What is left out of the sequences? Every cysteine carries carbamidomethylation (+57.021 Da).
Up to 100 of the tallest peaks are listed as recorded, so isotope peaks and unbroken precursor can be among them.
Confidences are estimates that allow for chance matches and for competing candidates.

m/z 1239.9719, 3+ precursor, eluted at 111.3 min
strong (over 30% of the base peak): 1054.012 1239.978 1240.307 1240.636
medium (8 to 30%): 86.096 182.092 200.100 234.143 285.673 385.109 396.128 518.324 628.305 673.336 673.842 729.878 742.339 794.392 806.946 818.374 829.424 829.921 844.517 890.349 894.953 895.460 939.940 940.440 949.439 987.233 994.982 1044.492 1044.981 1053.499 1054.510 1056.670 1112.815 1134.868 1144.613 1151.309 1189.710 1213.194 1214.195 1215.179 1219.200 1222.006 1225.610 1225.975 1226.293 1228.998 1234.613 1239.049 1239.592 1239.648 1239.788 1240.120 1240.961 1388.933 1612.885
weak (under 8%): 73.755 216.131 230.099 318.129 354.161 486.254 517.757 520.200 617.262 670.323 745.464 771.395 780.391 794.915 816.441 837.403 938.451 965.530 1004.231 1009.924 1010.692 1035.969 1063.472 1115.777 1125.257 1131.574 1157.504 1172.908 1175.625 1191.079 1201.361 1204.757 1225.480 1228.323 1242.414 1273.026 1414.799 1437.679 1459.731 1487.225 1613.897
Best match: IDVHYNPGHIQAIQAMSTEPTGDWLVVLNKLSK[Carbamyl]
Estimated probability: 25%
Not ruled out: IDVHYNPGHIQAIQAMSTEPTGDWLVVLNK[Carbamyl]LSK 15%; another sequence or form 60%
The site of the modification is ambiguous.
Observed mass: 3716.894 Da
Fragment ions for the first candidate: 86.096 (L/I immonium) | 318.129 (internal STE) | 518.324 (y4) | 628.305 (b5) | 673.336 (b12^2) | 673.842 (b12^2 M+1) | 729.878 (b13^2) | 742.339 (b6) | 745.464 (y6) | 806.946 (y14^2) | 829.424 (b15^2) | 829.921 (b15^2 M+1) | 844.517 (y7) | 894.953 (b16^2) | 895.460 (b16^2 M+1) | 938.451 (b17^2) | 965.530 (y17^2) | 1044.492 (b19-H2O^2) | 1044.981 (b19-NH3^2) | 1053.499 (b19^2) | 1056.670 (y9) | 1414.799 (y12) | 1437.679 (b26^2) | 1487.225 (b27^2) | 1612.885 (y14) | 1613.897 (y14 M+1)

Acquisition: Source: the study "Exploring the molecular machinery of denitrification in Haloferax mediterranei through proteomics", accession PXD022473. Sample organism: Haloferax mediterranei ATCC 33500. Sample details: strain: R-4 (ATCC 33500); material: membrane fraction (detergent micelles); genotype: wild type; treatment: anaerobic with 50 mM nitrate (denitrifying); time: 6 days anaerobic incubation; medium: 20% salt water with 0.5% yeast extract; extract: Triton X-100 solubilised membrane proteins; method: reversed-phase peptide LC, positive ESI QTOF, Auto MS/MS. Enzymatic digestion was performed using trypsin. Which fragmentation method? CID.